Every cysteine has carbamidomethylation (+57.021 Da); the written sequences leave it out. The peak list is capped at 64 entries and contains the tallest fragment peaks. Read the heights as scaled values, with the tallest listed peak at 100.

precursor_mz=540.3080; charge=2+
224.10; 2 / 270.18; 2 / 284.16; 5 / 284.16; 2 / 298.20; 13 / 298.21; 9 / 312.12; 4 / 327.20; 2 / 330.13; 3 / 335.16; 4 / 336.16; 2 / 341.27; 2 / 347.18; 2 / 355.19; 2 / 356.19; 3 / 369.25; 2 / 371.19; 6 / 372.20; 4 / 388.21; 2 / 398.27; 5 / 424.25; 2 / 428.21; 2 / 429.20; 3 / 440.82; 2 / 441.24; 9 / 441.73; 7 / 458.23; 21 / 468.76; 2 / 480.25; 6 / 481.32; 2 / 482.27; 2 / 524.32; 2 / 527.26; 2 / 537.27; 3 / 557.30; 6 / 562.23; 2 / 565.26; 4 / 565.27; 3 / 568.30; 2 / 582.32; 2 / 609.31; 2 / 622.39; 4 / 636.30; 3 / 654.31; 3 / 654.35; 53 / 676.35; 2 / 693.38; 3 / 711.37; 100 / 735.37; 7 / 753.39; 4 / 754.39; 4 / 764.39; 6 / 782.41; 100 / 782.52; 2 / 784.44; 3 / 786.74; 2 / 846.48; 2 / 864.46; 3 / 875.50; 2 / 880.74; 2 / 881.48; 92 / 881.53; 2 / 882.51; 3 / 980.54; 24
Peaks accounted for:
* 284.16 = y2 +HK
* 371.19 = y3 +S
* 458.23 = y4 +S
* 557.30 = y5 +V
* 654.35 = y6 +P
* 711.37 = y7 +G
* 356.19 = y7 2+
* 782.41 = y8 +A
* 881.48 = y9 +V
* 441.24 = y9 2+
* 980.54 = y10 +V
* 298.21 = b3 +VVV
* 369.25 = b4 +A
* 622.39 = b7 +GPV
* 347.18 = y7-H2O 2+
* 764.39 = y8-H2O
* 864.46 = y9-NH3
* 270.18 = internal VVA
* 284.16 = internal PVS
* 327.20 = internal VVAG
Shortlist: {"VVVAGPVSSHK": "99%"}
PTMs: none
Chemical formula: C48H82N14O14
Calculated monoisotopic mass: 1078.6135 Da
Intensity explained: 76%
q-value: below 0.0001
Measured neutral mass: 1078.601 Da
Order not fixed by the main ion series: H10-K11

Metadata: The digesting enzyme was trypsin.